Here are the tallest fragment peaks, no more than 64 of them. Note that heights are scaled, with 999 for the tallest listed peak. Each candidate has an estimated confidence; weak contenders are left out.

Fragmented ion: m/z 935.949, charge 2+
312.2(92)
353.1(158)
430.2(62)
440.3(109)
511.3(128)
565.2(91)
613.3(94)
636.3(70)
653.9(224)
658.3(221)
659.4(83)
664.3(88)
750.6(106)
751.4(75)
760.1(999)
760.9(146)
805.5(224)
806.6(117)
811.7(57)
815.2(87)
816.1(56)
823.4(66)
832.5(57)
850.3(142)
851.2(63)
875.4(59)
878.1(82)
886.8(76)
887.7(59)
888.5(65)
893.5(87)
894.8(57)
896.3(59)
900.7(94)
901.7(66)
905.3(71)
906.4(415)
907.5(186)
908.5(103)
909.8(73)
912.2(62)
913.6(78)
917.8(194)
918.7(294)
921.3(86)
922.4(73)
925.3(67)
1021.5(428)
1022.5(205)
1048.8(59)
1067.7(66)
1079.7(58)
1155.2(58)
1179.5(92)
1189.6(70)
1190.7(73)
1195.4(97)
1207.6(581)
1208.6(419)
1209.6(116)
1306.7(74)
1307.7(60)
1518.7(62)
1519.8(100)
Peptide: (pyro)-QLQPDVWDTFFAQHR 99%
PTMs: cyclisation to pyroglutamate on the N-terminus; Chemical formula: C87H119N23O24; Observed mass: 1869.883 Da; Stretches of unproven order: Q1-Q3, P4-D5, H14-R15
Peak labels:
y2+	312.2
b3+	353.1
y3+	440.3
y4+	511.3
b5+	565.2
a6+	636.3
y10++	653.9
y5+	658.3
y5+ M+1	659.4
b6+	664.3
y12++	760.1
y6+	805.5
y6+ M+1	806.6
b7-H2O+	832.5
b7+	850.3
b7+ M+1	851.2
y7-H2O+	888.5
y7+	906.4
y7+ M+1	907.5
y8+	1021.5
y8+ M+1	1022.5
y9-H2O+	1189.6
b10-H2O+	1195.4
y9+	1207.6
y9+ M+1	1208.6
y10+	1306.7
y10+ M+1	1307.7
y12+	1518.7

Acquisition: Source species: Granulicella sp. Conditions of this sample: strain: 5B5; genome: CP046444; material: cells (cytosolic protein extract); time: day 4 of growth; medium: PSYL5 medium. Digested with trypsin. The measurements used LTQ Orbitrap Velos as the mass spectrometer and CID for fragmentation. Fragment masses are of low resolution, good to about 0.5 m/z.